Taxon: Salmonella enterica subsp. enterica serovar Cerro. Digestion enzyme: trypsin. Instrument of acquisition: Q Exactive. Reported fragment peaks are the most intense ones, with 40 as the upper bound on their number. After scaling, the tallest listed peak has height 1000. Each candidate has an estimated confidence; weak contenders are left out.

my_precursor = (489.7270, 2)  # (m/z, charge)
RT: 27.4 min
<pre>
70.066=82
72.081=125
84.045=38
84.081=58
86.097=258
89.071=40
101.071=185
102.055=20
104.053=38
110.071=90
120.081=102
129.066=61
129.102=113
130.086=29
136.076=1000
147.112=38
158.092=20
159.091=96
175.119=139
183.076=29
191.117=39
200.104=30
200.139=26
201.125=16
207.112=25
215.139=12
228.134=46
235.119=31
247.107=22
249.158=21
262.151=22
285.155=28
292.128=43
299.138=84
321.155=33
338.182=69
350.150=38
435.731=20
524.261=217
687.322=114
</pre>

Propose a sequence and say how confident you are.
GAYYWYR (98%)

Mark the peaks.
175.119 = y1 | 338.182 = y2 | 524.261 = y3 | 687.322 = y4 | 129.066 = b2 | 292.128 = b3 | 158.092 = y1-NH3 | 321.155 = y2-NH3 | 101.071 = a2 | 350.150 = internal YW | 136.076 = immonium Y | 159.091 = immonium W

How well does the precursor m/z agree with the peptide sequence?
The mass error is -0.1 ppm, as the calculated m/z is 489.7271.

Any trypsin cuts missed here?
No missed cleavages.